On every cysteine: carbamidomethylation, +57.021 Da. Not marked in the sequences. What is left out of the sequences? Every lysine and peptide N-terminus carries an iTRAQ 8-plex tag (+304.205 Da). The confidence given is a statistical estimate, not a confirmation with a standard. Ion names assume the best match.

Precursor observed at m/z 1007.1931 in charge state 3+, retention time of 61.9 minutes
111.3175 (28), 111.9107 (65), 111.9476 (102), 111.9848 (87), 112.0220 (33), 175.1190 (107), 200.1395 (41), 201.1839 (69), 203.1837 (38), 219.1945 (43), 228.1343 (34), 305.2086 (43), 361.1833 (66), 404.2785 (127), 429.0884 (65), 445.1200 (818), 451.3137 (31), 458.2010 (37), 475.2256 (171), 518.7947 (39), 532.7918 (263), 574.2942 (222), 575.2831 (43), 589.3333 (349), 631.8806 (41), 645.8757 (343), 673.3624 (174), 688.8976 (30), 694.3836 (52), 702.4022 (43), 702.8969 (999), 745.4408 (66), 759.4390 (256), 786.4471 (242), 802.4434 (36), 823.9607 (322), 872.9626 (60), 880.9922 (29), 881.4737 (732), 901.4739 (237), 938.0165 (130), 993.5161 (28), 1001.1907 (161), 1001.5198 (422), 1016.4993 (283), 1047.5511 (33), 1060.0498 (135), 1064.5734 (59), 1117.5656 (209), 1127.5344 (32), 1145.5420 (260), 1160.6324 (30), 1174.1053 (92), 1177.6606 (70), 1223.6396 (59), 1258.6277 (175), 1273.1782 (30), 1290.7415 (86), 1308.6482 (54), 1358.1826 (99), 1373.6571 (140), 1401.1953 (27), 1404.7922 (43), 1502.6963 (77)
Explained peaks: 175.1190 is y1 | 200.1395 is IN-CO internal | 228.1343 is IN internal | 305.2086 is whole tag | 361.1833 is y3 | 404.2785 is b1 | 458.2010 is y4-NH3 | 475.2256 is y4 | 532.7918 is b6++ | 574.2942 is y5 | 589.3333 is b7++ | 645.8757 is b8++ | 673.3624 is y6 | 694.3836 is b9-NH3++ | 702.8969 is b9++ | 759.4390 is b10++ | 786.4471 is y7 | 823.9607 is b11++ | 872.9626 is b12-NH3++ | 881.4737 is b12++ | 901.4739 is y8 | 938.0165 is b13++ | 1001.1907 is precursor-H2O+++ | 1001.5198 is precursor-NH3+++ | 1016.4993 is y9 | 1047.5511 is b6-NH3 | 1060.0498 is b15++ | 1064.5734 is b6 | 1117.5656 is b16++ | 1127.5344 is y10-H2O | 1145.5420 is y10 | 1160.6324 is b7-NH3 | 1174.1053 is b17++ | 1177.6606 is b7 | 1223.6396 is b18++ | 1258.6277 is y11 | 1273.1782 is b19++ | 1290.7415 is b8 | 1308.6482 is y22++ | 1373.6571 is y12 | 1404.7922 is b9 | 1502.6963 is y13
Suggested sequence: VNNRFELINIEDLEDDLVVNGER
Reliability: very strong, 99%
Alternative assignments: n/a
Chemical formula: C123[13C]7H211N36[15N]O45
Error: +0.3 ppm
Share of listed intensity explained: 80%
Stretches of unproven order: N2-E6, G21-E22

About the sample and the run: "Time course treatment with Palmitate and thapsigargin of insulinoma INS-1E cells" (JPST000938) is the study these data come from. Sample origin: Rattus rattus. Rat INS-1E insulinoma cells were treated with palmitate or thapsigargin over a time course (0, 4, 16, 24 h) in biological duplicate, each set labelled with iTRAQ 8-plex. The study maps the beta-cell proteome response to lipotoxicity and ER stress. Recorded for this sample: material: INS-1E insulinoma cells; strain: INS-1E. Peptides were produced with trypsin as the protease. The mass spectrometer used was LTQ Orbitrap Velos, with HCD as the fragmentation method.